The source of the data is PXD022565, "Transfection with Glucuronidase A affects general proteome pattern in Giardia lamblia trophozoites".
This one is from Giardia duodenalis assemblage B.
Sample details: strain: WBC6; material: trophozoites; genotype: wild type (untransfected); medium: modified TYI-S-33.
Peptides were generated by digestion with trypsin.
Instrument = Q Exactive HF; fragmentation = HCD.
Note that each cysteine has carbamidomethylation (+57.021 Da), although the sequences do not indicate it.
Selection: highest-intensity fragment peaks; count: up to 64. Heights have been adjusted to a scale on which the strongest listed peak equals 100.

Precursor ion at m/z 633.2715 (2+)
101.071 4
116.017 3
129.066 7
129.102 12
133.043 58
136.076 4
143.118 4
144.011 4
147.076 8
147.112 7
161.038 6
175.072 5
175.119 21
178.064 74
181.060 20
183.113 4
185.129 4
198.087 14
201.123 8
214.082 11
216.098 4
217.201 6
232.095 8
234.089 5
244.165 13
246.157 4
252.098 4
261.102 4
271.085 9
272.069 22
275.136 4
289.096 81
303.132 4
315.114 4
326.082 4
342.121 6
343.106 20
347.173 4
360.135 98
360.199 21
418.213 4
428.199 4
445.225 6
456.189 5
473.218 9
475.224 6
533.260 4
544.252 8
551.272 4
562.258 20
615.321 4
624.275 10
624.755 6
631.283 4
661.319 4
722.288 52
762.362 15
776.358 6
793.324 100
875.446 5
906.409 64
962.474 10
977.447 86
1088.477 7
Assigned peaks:
- 175.119: y1
- 246.157: y2
- 360.199: y3
- 475.224: y4
- 562.258: y5
- 722.288: y6
- 793.324: y7
- 906.409: y8
- 977.447: y9
- 289.096: b2
- 360.135: b3
- 473.218: b4
- 544.252: b5
- 1088.477: y10-NH3
- 271.085: b2-H2O
- 272.069: b2-NH3
- 342.121: b3-H2O
- 343.106: b3-NH3
- 456.189: b4-NH3
- 133.043: a1
- 261.102: a2
- 445.225: a4
- 624.755: precursor-NH3 2+
- 185.129: int AL
- 101.071: imm Q
Top hit: CQALACSDNAR
Confidence: confident
Runners-up: none
Modified residues: only the fixed ones
Molecular formula: C47H80N18O19S2
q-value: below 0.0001
Likely interfering peptide: SSGASLTQEQEK [z=2] - y1 147.112, b2 175.072, b4 303.132, y4 533.260, y5 661.319, y6 762.362, y7 875.446, y8 962.474